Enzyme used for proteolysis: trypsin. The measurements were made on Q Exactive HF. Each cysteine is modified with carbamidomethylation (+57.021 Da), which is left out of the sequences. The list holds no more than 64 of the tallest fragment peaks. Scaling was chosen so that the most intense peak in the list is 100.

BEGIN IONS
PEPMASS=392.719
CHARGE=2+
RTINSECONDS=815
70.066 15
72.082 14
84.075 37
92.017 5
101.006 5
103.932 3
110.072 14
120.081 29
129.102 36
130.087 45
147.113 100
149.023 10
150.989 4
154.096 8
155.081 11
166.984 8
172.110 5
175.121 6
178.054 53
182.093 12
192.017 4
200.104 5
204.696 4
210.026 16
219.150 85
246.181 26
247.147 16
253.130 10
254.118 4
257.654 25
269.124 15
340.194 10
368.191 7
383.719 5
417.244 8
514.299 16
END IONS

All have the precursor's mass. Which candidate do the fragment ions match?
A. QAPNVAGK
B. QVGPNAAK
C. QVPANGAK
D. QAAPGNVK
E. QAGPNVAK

Answer: D, QAAPGNVK.

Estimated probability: 98%
Ion assignments: y1 = 147.113, y2 = 246.181, y4 = 417.244, y5 = 514.299, y5++ = 257.654, b2 = 200.104, b4 = 368.191, y1-H2O = 129.102, y1-NH3 = 130.087, b2-H2O = 182.093, b3-H2O = 253.130, b3-NH3 = 254.118, a2 = 172.110, prec-H2O++ = 383.719, internal-PG = 155.081, internal-PGN = 269.124, imm. P = 70.066, imm. V = 72.082